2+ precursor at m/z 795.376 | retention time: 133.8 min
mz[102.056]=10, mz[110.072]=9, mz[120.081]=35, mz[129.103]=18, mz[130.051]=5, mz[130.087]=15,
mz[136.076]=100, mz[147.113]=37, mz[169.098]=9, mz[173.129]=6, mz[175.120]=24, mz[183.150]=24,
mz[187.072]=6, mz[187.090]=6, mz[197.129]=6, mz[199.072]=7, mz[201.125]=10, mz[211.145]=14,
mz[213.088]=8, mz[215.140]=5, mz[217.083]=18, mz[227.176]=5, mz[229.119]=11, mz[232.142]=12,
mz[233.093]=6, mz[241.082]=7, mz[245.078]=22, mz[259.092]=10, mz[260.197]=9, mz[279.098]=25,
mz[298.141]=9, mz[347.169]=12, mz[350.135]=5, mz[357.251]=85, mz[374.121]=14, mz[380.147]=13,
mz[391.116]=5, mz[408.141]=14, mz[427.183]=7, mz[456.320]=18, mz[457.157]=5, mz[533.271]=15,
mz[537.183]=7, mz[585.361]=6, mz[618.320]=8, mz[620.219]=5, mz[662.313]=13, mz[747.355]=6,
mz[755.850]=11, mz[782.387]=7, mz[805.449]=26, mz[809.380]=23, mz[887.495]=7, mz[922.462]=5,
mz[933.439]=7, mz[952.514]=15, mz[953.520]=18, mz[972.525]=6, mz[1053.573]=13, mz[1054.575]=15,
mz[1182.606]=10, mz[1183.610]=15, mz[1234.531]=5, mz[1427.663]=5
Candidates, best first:
1. YN(deam)EETFGYEVPIK, secure
Organism: Homo sapiens
Residues the ladder does not order: Y1-N2, G7-Y8
Labelled peaks: imm E (102.056); imm F (120.081); y1-H2O (129.103); y1-NH3 (130.087); imm Y (136.076); y1 (147.113); int(PI-CO) (183.150); int(VP) (197.129); int(EV-CO) (201.125); int(PI) (211.145); int(N(deam)E-CO) (217.083); int(EV) (229.119); int(EE-H2O) (241.082); int(N(deam)E) (245.078); int(EE) (259.092); y2 (260.197); b2 (279.098); int(GYE) (350.135); y3 (357.251); int(N(deam)EE) (374.121); a3 (380.147); b3-NH3 (391.116); b3 (408.141); y4 (456.320); b4 (537.183); y5 (585.361); b5-H2O (620.219); y7 (805.449); y8 (952.514); y8 M+1 (953.520); y9 (1053.573); y9 M+1 (1054.575); y10 (1182.606)

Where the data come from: The sample originates from Homo sapiens. Sample details: method: Q Exactive, LC-MS/MS. The sample was digested using trypsin. The peptide ions were fragmented by HCD.